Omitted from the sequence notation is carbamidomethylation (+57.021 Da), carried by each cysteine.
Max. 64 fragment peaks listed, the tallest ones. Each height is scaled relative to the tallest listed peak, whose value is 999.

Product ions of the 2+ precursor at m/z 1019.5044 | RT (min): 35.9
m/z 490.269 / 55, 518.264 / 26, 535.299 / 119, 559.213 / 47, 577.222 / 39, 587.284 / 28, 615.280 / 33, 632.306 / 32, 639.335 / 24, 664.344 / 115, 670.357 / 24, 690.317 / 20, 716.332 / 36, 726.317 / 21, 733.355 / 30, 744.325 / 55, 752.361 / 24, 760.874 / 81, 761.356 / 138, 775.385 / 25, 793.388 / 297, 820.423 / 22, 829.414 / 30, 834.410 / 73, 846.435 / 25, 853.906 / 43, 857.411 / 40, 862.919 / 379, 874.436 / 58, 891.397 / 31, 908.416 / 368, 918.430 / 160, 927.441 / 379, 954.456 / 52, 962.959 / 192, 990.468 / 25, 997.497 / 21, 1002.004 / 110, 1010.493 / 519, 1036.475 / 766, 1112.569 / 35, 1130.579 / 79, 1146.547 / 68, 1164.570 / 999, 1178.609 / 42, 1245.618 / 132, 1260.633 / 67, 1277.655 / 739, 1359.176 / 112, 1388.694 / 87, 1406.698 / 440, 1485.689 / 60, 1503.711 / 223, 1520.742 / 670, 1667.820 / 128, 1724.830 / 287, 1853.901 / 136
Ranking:
#1 LAEGFNELKQDEENFVR: near certain, 99%
Modified residues: none | Calculated monoisotopic mass: 2036.9803 Da | Bond coverage: 13 of 16 | Observed mass: 2036.994 Da | Order not shown by the fragments: N14-R17
Assigned peaks: 490.27 is a5; 518.26 is b5; 535.30 is y4; 615.28 is b6-NH3; 632.31 is b6; 639.34 is y10(2+); 664.34 is y5; 733.36 is a7; 744.33 is b7-NH3; 752.36 is b13(2+); 760.87 is y12(2+); 761.36 is b7; 793.39 is y6; 834.41 is y13(2+); 846.44 is a8; 857.41 is b8-NH3; 862.92 is y14(2+); 874.44 is b8; 891.40 is y7-NH3; 908.42 is y7; 918.43 is y15-H2O(2+); 927.44 is y15(2+); 954.46 is y16-NH3(2+); 962.96 is y16(2+); 1010.49 is precursor-H2O(2+); 1036.48 is y8; 1112.57 is b10-H2O; 1164.57 is y9; 1245.62 is b11; 1260.63 is y10-NH3; 1277.66 is y10; 1388.69 is y11-H2O; 1406.70 is y11; 1485.69 is b13-H2O; 1503.71 is b13; 1520.74 is y12; 1667.82 is y13; 1724.83 is y14

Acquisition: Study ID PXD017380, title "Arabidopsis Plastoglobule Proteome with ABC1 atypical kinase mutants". The biological material was derived from Arabidopsis thaliana. The sample: strain: Col-0; time: 2.5 weeks growth; medium: soil, 16 hour photoperiod. Proteins were subjected to digestion with trypsin. Spectra were acquired on Q Exactive.